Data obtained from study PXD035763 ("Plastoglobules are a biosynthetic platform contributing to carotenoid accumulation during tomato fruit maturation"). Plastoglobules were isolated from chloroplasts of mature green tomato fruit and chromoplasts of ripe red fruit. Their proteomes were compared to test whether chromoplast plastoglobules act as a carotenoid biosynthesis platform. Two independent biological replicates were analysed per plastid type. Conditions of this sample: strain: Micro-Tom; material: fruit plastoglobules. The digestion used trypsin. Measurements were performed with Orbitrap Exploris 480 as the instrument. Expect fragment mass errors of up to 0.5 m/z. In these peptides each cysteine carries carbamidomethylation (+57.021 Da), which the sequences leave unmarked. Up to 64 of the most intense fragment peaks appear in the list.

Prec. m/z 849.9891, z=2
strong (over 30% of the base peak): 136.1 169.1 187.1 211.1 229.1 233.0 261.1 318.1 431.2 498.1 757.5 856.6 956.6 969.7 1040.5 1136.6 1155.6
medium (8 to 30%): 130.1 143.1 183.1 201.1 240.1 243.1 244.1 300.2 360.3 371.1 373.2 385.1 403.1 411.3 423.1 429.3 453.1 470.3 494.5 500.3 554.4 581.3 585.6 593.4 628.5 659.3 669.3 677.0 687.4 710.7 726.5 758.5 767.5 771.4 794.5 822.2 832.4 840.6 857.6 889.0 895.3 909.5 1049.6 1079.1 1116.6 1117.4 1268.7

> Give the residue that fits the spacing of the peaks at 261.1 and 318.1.
Observed difference: 57.0. Matching residue: glycine (G). Residue mass: 57.0.

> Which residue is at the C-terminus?
Lysine, K.

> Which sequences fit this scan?
M(+15.99)LGLIDAIVPSAELLK
P(correct): 99%

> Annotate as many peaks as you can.
757.5 y7
261.1 b2
1155.6 y11
431.2 b4
318.1 b3
233.0 a2
856.6 y8
969.7 y9
1040.5 y10
758.5 y7+i
1268.7 y12
373.2 y3
243.1 b2-H2O or y2-NH3
130.1 y1-NH3
300.2 b3-H2O
857.6 y8+i
659.3 b6

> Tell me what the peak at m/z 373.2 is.
The m/z 373.2 peak is y3, meaning the last 3 residues (LLK), charge 1+.

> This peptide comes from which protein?
Uncharacterized protein (A0A3Q7I313), residues 176 to 191.

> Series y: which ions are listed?
y3, y7, y8, y9, y10, y11 and y12.